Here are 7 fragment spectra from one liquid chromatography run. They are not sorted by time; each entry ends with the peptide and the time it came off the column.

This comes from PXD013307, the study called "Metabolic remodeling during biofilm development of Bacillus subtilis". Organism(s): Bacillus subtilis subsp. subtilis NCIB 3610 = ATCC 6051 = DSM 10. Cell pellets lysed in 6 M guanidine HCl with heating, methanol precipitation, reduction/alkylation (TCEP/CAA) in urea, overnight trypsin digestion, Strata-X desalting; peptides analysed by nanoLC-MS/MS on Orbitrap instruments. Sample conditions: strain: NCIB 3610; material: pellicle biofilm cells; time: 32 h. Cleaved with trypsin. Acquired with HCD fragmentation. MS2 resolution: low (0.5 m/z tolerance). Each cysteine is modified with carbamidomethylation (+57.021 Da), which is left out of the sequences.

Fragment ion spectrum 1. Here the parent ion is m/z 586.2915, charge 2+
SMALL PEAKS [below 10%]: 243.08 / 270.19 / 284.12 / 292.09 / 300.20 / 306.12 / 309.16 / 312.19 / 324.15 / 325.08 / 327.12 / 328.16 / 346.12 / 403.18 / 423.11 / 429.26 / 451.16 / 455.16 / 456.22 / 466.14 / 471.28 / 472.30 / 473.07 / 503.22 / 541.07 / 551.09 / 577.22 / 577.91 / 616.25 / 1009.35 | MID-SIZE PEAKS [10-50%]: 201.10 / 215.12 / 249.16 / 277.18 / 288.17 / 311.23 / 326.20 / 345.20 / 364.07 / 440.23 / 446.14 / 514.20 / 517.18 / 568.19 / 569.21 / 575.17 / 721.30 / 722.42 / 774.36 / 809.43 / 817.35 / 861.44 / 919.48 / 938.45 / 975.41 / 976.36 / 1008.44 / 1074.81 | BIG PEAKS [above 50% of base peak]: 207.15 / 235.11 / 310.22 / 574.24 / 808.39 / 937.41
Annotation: y2 +LR = 288.17 | y3 +G = 345.20 | y4 +T = 446.14 | y5 +A = 517.18 | y6 +G = 574.24 | y7 +F = 721.30 | y8 +S = 808.39 | y9 +E = 937.41 | y10 +A = 1008.44 | b2 +YA = 235.11 | b3 +E = 364.07 | b4 +S = 451.16 | y2-H2O = 270.19 | y4-NH3 = 429.26 | a2 = 207.15 | a4 = 423.11 | p-H2O^2 = 577.22 | y6 iso1 = 575.17 | y7 iso1 = 722.42 | y8 iso1 = 809.43 | y9 iso1 = 938.45 | y10 iso1 = 1009.35
Proposed sequence: YAESFGATGLR
Probability: 0.99
Recorded at 32.2 min

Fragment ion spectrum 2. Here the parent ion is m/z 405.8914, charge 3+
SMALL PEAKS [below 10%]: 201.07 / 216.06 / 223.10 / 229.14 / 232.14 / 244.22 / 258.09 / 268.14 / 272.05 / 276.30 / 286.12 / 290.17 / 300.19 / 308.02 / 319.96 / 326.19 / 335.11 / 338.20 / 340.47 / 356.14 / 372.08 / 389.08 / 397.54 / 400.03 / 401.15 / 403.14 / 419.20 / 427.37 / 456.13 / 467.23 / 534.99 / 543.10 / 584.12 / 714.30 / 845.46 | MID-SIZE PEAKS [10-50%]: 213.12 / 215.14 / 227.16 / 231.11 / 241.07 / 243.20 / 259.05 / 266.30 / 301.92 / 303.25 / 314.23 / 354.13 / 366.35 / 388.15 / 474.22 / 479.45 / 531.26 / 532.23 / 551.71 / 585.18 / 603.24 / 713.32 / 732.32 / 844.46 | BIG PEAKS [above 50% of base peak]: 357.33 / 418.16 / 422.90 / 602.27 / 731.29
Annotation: y2 +RK = 303.25 | y3 +D = 418.16 | y4 +I = 531.26 | y4^2 = 266.30 | y5 +A = 602.27 | y5^2 = 301.92 | y6 +E = 731.29 | y6^2 = 366.35 | y7 +L = 844.46 | y7^2 = 422.90 | y8^2 +L = 479.45 | b2 +EE = 259.05 | b3 +L = 372.08 | y2-NH3 = 286.12 | y3-NH3 = 401.15 | y6-H2O = 713.32 | b2-H2O = 241.07 | b3-H2O = 354.13 | b4-H2O = 467.23 | a2 = 231.11 | y3 iso1 = 419.20 | y4 iso1 = 532.23 | y5 iso1 = 603.24 | y6-H2O iso1 = 714.30 | y6 iso1 = 732.32 | y7 iso1 = 845.46
Proposed sequence: EELLEAIDRK
Probability: 0.99
Recorded at 34.5 min

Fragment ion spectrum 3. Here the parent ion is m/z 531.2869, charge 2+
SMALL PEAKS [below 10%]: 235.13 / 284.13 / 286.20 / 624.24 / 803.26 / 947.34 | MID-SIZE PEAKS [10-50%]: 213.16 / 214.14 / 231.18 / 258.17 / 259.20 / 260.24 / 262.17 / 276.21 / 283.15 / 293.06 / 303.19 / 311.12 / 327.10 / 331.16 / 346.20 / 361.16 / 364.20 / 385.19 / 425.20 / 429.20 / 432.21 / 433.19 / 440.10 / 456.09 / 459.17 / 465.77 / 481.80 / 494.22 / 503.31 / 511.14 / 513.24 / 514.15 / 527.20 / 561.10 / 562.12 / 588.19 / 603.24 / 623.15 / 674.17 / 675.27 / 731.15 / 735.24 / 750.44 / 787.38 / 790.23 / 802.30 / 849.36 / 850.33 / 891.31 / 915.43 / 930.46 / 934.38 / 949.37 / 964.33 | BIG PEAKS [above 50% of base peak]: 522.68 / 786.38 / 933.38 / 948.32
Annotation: y2 +IK = 260.24 | y3 +A = 331.16 | y4 +Y = 494.22 | y5 +E = 623.15 | y6 +Y = 786.38 | y7 +F = 933.38 | b2 +KF = 276.21 | b6 = 802.30 | b7 +I = 915.43 | b2-H2O = 258.17 | p-H2O^2 = 522.68 | y5 iso1 = 624.24 | y6 iso1 = 787.38 | b6 iso1 = 803.26 | y7 iso1 = 934.38
Proposed sequence: KFYEYAIK
Probability: 0.99
Recorded at 28.1 min

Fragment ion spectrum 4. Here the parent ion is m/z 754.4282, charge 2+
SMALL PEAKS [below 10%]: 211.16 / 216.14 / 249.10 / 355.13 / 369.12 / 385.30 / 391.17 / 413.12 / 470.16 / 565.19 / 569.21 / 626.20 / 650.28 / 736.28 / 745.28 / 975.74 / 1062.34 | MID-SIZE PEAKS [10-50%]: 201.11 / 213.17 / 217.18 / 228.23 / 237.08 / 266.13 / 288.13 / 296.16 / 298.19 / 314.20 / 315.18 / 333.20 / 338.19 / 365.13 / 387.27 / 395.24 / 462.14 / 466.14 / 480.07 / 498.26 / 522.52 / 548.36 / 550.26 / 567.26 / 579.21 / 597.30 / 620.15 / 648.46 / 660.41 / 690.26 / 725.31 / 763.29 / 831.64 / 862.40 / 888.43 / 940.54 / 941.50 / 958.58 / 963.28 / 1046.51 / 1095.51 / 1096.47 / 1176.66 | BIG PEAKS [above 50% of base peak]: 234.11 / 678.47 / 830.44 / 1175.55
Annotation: y2 +KS = 234.11 | y3 +V = 333.20 | y4 +E = 462.14 | y6 +SA = 620.15 | y8 +PI = 830.44 | y9 +Q = 958.58 | y10 +H = 1095.51 | y10^2 = 548.36 | y12^2 +TV = 648.46 | b2 +LV = 213.17 | b3 +T = 314.20 | b4 +V = 413.12 | b5 +H = 550.26 | b6 +Q = 678.47 | b8 +PI = 888.43 | b10 +SA = 1046.51 | b11 +E = 1175.55 | y2-H2O = 216.14 | y9-NH3 = 941.50 | b3-H2O = 296.16 | b4-H2O = 395.24 | b6-H2O = 660.41 | a4 = 385.30 | a6 = 650.28 | p-H2O^2 = 745.28 | y10 iso1 = 1096.47 | b11 iso1 = 1176.66
Proposed sequence: LVTVHQPISAEVKS
Probability: 0.99
Recorded at 30.1 min

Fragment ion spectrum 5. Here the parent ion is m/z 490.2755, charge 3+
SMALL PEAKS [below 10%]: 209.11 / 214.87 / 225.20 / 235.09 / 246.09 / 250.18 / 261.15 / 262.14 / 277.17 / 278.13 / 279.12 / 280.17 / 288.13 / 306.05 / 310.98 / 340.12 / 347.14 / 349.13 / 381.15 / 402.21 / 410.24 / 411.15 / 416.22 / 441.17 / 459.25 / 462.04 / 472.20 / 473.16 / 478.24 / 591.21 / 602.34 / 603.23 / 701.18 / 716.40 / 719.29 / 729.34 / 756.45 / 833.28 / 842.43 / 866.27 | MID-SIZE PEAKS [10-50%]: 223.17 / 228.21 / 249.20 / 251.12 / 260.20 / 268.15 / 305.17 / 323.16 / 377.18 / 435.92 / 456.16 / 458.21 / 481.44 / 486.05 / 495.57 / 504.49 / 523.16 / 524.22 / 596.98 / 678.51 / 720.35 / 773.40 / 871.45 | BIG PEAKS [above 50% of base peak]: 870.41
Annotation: y2 +AR = 246.09 | y5 +LLM = 603.23 | y6 +L = 716.40 | y7 +G = 773.40 | y8 +P = 870.41 | y8^2 = 435.92 | y9^2 +H = 504.49 | y11^2 +NA = 596.98 | y12^2 +Y = 678.51 | b2 +IY = 277.17 | b4 +NA = 462.04 | b8 = 866.27 | y4-H2O = 472.20 | b9-H2O^2 = 481.44 | a2 = 249.20 | y3 or b7^2 = 377.18 | y8 iso1 = 871.45
Proposed sequence: IYNAHPGLLLMAR
Probability: 0.99
Recorded at 40.9 min

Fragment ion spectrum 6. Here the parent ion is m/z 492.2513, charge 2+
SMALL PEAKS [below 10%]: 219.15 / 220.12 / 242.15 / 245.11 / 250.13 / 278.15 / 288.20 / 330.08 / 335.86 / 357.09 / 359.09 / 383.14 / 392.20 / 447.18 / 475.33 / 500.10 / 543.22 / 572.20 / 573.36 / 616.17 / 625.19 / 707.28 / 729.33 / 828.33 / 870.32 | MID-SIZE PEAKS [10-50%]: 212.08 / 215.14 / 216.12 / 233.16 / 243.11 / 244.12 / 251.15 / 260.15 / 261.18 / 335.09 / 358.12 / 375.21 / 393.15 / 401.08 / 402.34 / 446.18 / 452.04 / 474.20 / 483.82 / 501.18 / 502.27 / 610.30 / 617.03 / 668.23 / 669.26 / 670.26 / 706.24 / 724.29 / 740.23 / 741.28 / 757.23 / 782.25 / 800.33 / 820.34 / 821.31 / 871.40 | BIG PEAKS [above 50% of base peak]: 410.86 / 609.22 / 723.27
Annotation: y2 +LR = 288.20 | y3 +S = 375.21 | y4 +A = 446.18 | y6 +NY = 723.27 | y7 +P = 820.34 | y7^2 = 410.86 | b2 +YP = 261.18 | b2-H2O = 243.11 | b3-H2O = 357.09 | a2 = 233.16 | b3-NH3 or y3-NH3 = 358.12 | y5 or b5 = 609.22 | y4 iso1 = 447.18 | y6 iso1 = 724.29 | y7 iso1 = 821.31
Proposed sequence: YPNYASLR
Probability: 0.99
Recorded at 29.0 min

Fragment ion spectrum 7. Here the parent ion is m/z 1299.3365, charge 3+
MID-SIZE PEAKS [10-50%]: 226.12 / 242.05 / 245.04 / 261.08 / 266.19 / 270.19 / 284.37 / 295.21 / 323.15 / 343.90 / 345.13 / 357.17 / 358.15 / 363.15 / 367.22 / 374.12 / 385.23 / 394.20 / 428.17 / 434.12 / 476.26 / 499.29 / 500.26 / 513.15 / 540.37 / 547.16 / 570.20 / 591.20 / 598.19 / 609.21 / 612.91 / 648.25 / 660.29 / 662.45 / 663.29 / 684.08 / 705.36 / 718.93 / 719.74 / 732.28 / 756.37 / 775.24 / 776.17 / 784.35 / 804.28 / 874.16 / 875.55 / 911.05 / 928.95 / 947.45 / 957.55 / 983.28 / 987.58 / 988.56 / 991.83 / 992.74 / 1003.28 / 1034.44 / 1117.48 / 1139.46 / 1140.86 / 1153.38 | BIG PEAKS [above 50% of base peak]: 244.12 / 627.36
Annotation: y2 +PK = 244.12 | y3 +L = 357.17 | y5 +AA = 499.29 | y7 +WV = 784.35 | y8 +Y = 947.45 | y9 +S = 1034.44 | y17^2 = 928.95 | y18^2 +G = 957.55 | y19^2 +A = 992.74 | b3 +GIV = 270.19 | b9^2 = 513.15 | b10 +N = 1139.46 | b10^2 = 570.20 | b12^2 +LA = 662.45 | b13^2 +L = 718.93 | y2-H2O = 226.12 | a3 = 242.05 | y4 or a4 = 428.17 | b5-H2O or y6 = 598.19
Proposed sequence: GIVWCASHNNLALLM(+15.99)SQAGPSVTIEPVSYWVAALPK
Probability: 0.99
Recorded at 66.6 min